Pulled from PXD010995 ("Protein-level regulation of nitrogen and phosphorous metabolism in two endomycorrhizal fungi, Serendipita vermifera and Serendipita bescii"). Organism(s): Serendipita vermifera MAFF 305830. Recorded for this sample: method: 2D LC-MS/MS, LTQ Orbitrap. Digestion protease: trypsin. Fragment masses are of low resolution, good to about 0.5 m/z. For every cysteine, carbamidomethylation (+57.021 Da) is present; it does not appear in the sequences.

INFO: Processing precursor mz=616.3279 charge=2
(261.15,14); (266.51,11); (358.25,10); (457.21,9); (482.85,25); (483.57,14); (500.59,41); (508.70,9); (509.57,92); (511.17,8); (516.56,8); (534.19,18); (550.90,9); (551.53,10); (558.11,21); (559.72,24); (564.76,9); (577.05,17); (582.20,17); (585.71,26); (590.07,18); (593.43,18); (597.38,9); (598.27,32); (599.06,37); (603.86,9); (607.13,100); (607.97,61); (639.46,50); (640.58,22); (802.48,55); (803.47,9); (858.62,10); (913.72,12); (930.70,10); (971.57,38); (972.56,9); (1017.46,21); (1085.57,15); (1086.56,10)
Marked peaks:
| m/z | ion |
|---|---|
| 261.15 | y2 |
| 509.57 | y9(2+) |
| 511.17 | y4 |
| 582.20 | y5 |
| 593.43 | b5 |
| 607.13 | precursor-H2O(2+) |
| 639.46 | y6 |
| 640.58 | y6+i |
| 802.48 | y7 |
| 803.47 | y7+i |
| 858.62 | b8 |
| 930.70 | y8 |
| 971.57 | b9 |
| 972.56 | b9+i |
| 1017.46 | y9 |
| 1085.57 | b10 |
| 1086.56 | b10+i |
Peptide: LTSQYGAHLNK - very strong
Modifications: none
Formula: C54H86N16O17
Calculated mass: 1230.6357 Da
Precursor error: +4.5 ppm
Intensity explained: 53%
From protein: DUF1793-domain-containing protein (M408DRAFT_281196, A0A0C2WZN4)
Protein positions: 600-610
Stretches of unproven order: L1-T2